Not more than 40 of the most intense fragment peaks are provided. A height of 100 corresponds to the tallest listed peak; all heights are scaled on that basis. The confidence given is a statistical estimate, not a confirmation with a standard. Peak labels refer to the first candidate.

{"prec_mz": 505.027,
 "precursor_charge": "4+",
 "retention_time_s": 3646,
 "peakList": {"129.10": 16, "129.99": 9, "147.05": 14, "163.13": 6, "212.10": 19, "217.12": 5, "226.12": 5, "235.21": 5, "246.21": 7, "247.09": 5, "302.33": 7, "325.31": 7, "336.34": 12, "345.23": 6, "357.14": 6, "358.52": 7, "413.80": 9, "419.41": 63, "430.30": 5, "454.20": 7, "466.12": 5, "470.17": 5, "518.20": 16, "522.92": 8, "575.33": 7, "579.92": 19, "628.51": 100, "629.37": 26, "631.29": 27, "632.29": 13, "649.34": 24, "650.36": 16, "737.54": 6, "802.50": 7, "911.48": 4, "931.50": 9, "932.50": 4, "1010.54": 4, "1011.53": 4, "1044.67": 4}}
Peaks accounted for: y1-H2O (129.10) | y1 (147.05) | y2 (246.21) | b5^2 (325.31) | y3 (345.23) | y11^3 (419.41) | b7^2 (430.30) | b4-H2O (518.20) | y9^2 (522.92) | y5 (575.33) | y10^2 (579.92) | y11^2 (628.51) | b5-H2O (631.29) | b5 (649.34) | y7 (802.50) | y8 (931.50) | y8 M+1 (932.50) | y9 (1044.67)
Match: EYKDIIPNIEKVDDVVK [99%]
Mods: none
Chemical formula: C91H149N21O30
Calculated monoisotopic mass: 2016.0779 Da
Intensity explained: 65%
Backbone bonds with an ion: 10 of 16
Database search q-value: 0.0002
Protein: Small ribosomal subunit protein uS15m (Mrps15, Q9DC71)
Organism: Mus musculus
Measured neutral mass: 2016.079 Da

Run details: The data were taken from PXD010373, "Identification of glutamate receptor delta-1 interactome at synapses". Sample source (organism): Mus musculus. The study maps proteins that bind the glutamate receptor delta-1 (GluD1) at developing synapses, to explain how it organises inhibitory synapses. GluD1 was immunoprecipitated from synaptic membrane fractions of postnatal day 15 mouse brains in three independent replicates, each compared with a control pull-down using total rabbit IgG. Synaptic membranes from P15 brains; IP with anti-GluD1 or rabbit IgG cross-linked to protein G magnetic beads; on-bead trypsin/LysC digestion, C18 StageTip; nanoLC C18 50 cm, 100 min gradient; Orbitrap Fusion, HCD, ion trap MS/MS. Sample conditions: strain: Swiss; material: brain synaptic membrane fraction; time: postnatal day 15; extract: immunoprecipitation, on-bead tryptic digest. enzyme=trypsin. Instrument and fragmentation method: Orbitrap Fusion Lumos, HCD. Fragments were measured at unit resolution, so match them within 0.5 m/z.